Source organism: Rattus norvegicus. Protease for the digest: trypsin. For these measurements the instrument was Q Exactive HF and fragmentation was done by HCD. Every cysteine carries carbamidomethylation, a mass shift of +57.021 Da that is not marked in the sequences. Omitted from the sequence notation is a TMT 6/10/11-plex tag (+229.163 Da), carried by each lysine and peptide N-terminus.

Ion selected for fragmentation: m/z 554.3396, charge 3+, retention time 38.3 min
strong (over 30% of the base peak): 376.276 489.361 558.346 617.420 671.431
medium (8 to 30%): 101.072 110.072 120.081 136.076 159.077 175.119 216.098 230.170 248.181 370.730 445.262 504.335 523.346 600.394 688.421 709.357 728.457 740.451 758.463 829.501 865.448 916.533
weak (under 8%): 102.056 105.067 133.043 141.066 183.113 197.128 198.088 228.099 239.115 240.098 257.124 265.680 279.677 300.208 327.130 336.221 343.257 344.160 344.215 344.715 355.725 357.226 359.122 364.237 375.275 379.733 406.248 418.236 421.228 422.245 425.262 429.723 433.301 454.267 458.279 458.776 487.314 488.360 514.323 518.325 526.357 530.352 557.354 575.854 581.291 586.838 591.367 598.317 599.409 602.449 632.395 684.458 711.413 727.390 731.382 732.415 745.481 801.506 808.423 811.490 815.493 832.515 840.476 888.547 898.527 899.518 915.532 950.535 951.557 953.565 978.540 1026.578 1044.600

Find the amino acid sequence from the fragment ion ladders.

The precursor at m/z 554.3396, charge 3+, has a neutral mass of 1659.997 Da.

The y series goes from the C-terminus, and its starting value is water plus a proton (19.018):
y1 376.276: +357.258 = K(+229.16)
y2 489.361: +113.085 = L/I
y3 617.420: +128.059 = Q
y4 745.481: +128.061 = Q
y5 832.515: +87.034 = S
The last y ion falls 828.49 short of MH+, which corresponds to a gap that this step does not resolve

b ions read from the N-terminal end; the starting point is a proton (1.007):
b1 344.215: +343.208 = N with the terminal +229.16
b2 445.262: +101.047 = T
b3 558.346: +113.084 = L/I
b4 671.431: +113.085 = L/I
b5 758.463: +87.032 = S
b6 829.501: +71.038 = A
b7 916.533: +87.032 = S
b8 1044.600: +128.067 = Q
Remainder from the last b ion to MH+ minus water: 598.39 = a gap that this step does not resolve

The matched peptide is NTLISASQQLK, calculated mass 1659.993 Da. The ladders do not distinguish L from I.

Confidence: very high
Assigned peaks: 101.072 -> immonium Q | 141.066 -> internal-SA-H2O | 159.077 -> internal-SA | 198.088 -> internal-SQ-H2O | 216.098 -> internal-SQ | 230.170 -> whole tag | 257.124 -> internal-QQ | 344.160 -> internal-SQQ | 344.215 -> b1 | 376.276 -> y1 | 445.262 -> b2 | 489.361 -> y2 | 530.352 -> a3 | 558.346 -> b3 | 599.409 -> y3-H2O | 600.394 -> y3-NH3 | 617.420 -> y3 | 671.431 -> b4 | 728.457 -> y4-NH3 | 740.451 -> b5-H2O | 745.481 -> y4 | 758.463 -> b5 | 801.506 -> a6 | 811.490 -> b6-H2O | 815.493 -> y5-NH3 | 829.501 -> b6 | 832.515 -> y5 | 898.527 -> b7-H2O | 916.533 -> b7 | 1026.578 -> b8-H2O | 1044.600 -> b8